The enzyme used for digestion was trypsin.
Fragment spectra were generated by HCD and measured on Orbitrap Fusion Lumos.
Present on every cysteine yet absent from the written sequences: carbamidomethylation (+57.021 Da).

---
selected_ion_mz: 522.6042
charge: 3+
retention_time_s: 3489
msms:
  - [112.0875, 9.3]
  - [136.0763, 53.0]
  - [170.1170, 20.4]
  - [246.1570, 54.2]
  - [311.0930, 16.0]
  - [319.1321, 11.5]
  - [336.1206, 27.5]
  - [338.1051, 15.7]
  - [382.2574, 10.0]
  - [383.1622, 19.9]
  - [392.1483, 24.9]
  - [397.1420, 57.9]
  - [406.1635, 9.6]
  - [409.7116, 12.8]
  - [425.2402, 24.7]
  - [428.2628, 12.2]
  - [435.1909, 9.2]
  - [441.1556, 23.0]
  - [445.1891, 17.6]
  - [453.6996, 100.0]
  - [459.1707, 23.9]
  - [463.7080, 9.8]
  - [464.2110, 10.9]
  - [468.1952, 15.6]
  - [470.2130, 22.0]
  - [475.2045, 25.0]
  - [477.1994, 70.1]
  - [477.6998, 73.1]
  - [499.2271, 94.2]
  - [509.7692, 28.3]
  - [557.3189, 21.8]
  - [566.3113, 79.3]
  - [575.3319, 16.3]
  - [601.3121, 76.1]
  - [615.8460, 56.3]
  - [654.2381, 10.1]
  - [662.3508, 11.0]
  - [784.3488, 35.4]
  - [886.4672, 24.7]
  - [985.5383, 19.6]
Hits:
- DGYVLSLN(deam)RVSDAR [85%]
- another sequence or form [15%]
Modifications: deamidation on N8
Molecular formula: C66H108N20O24
Mass error: +4.0 ppm
Share of listed intensity explained: 26%
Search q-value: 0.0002
Ions assigned: 112.0875: immonium R-NH3, 136.0763: immonium Y, 246.1570: y2, 336.1206: b3, 409.7116: y7(2+), 435.1909: b4, 509.7692: y9(2+), 566.3113: y10(2+), 615.8460: y11(2+)